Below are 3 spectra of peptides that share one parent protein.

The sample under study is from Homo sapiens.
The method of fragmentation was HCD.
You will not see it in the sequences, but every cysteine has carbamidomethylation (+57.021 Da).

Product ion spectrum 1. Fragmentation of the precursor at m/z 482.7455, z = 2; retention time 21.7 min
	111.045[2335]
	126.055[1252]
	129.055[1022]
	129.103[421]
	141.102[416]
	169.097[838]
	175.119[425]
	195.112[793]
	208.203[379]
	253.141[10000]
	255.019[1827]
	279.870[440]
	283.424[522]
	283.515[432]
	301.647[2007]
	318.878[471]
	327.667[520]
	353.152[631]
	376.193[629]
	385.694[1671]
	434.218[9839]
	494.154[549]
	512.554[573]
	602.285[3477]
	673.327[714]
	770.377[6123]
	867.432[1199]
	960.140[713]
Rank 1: PPPAPEGGSR 0.99
Interpreted peaks:
int. PA-CO 141.10
int. PA 169.10
y1 175.12
b2 195.11
y6++ 301.65
y4 376.19
y8++ 385.69
y9++ 434.22
y6 602.29
y7 673.33
y8 770.38
y9 867.43

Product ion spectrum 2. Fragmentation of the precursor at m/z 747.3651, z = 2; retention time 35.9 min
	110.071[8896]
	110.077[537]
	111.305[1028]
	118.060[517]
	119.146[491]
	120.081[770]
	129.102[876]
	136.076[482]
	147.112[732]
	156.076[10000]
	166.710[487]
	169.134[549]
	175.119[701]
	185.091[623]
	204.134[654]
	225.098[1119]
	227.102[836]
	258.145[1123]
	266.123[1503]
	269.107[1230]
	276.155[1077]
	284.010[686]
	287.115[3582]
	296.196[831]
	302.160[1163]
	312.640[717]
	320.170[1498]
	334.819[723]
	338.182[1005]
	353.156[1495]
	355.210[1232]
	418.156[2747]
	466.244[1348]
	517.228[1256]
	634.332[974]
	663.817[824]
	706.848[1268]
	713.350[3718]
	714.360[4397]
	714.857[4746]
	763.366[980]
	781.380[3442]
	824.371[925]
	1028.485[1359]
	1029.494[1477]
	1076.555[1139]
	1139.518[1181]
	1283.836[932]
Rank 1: ISHQSVEPVVMMH 0.99
Interpreted peaks:
imm H 110.07
y1 156.08
int. SH 225.10
int. EP 227.10
int. HQ 266.12
y2-H2O 269.11
y2 287.12
int. PVV 296.20
b3-H2O 320.17
b3 338.18
int. SHQ 353.16
y3 418.16
b4 466.24
y4 517.23
b6-H2O 634.33
y6 713.35
b7-H2O 763.37
b7 781.38
y7-H2O 824.37
y9 1028.49
y9 iso1 1029.49
b10 1076.56
y10-NH3 1139.52

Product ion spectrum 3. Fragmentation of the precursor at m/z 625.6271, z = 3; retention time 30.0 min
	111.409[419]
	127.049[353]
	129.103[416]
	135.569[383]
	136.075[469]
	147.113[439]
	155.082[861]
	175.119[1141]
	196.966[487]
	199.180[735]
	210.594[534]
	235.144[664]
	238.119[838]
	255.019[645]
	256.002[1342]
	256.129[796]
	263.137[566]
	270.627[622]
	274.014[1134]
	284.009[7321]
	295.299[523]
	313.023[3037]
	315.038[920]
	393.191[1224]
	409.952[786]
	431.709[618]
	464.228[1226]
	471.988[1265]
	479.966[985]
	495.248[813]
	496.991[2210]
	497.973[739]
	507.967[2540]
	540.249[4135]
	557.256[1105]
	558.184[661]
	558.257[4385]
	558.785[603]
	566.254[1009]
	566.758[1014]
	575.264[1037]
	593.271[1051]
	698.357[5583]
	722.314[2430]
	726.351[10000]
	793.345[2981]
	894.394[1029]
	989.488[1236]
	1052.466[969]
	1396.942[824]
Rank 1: RENASPAPGTTAEEAMSR 0.99
Interpreted peaks:
int. PG 155.08
y1 175.12
int. ASP-H2O 238.12
int. ASP 256.13
b5-H2O++ 270.63
y3 393.19
b9-H2O++ 431.71
y4 464.23
b5-H2O 540.25
int. PGTTAE 557.26
b5 558.26
y11-H2O++ 566.25
y11-H2O++ iso1 566.76
y11++ 575.26
y5 593.27
a7 698.36
y6 722.31
b7 726.35
y7 793.35
y8 894.39
y10 1052.47

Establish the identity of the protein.
Large proline-rich protein BAG6 (BAG6, P46379).

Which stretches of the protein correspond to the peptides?
ISHQSVEPVVMMH (446-458), RENASPAPGTTAEEAMSR (969-986), PPPAPEGGSR (988-997).

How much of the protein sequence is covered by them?
They cover 4% of the protein, 41 of its 1132 residues.